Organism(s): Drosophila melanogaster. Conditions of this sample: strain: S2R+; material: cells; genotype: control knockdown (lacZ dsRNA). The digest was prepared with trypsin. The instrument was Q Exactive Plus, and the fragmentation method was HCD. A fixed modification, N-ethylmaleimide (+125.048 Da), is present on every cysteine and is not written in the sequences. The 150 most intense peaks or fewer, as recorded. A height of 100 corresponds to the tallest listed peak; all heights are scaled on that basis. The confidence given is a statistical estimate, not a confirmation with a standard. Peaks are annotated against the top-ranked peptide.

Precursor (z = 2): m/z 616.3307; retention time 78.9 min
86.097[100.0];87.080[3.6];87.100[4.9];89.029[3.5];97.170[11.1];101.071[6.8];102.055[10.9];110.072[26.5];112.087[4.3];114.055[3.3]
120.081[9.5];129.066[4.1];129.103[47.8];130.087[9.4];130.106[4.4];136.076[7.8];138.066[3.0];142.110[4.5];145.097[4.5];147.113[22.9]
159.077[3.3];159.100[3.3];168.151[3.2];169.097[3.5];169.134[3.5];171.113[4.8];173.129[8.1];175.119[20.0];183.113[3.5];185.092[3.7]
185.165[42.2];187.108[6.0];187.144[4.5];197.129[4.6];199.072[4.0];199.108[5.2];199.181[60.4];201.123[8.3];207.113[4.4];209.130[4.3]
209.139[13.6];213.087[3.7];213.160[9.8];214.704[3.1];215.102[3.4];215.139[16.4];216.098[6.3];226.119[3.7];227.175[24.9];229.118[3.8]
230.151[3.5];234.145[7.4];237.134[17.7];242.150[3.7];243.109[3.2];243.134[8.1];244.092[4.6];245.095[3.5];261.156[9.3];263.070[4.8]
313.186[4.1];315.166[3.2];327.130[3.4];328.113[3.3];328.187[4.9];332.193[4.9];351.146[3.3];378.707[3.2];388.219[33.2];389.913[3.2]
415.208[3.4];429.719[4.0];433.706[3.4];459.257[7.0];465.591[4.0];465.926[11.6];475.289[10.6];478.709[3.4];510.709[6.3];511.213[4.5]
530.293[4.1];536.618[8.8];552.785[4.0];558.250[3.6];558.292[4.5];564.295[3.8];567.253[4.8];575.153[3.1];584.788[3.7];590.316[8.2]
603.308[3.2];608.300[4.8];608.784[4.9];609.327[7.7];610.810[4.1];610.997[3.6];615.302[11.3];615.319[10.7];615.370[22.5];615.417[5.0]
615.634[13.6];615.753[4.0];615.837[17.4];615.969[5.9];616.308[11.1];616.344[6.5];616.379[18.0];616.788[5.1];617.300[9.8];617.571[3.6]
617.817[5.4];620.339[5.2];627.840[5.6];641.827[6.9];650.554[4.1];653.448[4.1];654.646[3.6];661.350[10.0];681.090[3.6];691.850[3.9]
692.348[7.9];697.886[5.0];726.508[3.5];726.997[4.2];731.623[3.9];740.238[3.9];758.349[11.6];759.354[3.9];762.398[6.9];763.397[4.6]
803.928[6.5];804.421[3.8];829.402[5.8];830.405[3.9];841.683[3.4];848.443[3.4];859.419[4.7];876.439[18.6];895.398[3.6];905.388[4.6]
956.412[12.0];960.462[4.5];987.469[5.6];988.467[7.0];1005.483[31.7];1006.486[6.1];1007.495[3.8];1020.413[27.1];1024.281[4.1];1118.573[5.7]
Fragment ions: 86.10 [imm(L/I)] | 87.10 [imm(L/I)+i] | 102.06 [imm(E)] | 129.10 [y1-18] | 130.09 [y1-17] | 130.11 [y1-18+i] | 147.11 [y1] | 199.18 [a2] | 227.18 [b2] | 261.16 [y2] | 429.72 [y8-18^2] | 475.29 [y4] | 590.32 [y5] | 661.35 [y6] | 762.40 [y7] | 763.40 [y7+i] | 859.42 [y8-17] | 876.44 [y8] | 987.47 [y9-18] | 988.47 [y9-17] | 1005.48 [y9] | 1006.49 [y9+i] | 1007.50 [y9+2i] | 1118.57 [y10]
Top hit: LLENTADTLNK [firm]
Monoisotopic mass: 1230.6456 Da
Mass error: +1.0 ppm
Share of listed intensity explained: 33%
Backbone bonds with an ion: 9 of 10
Protein: WASH complex subunit homolog 5 (Strump, Q9VUY8)
Position in protein: 1007-1017
Taxon: Drosophila melanogaster
Measured neutral mass: 1230.647 Da
Order taken from the database: T8-L9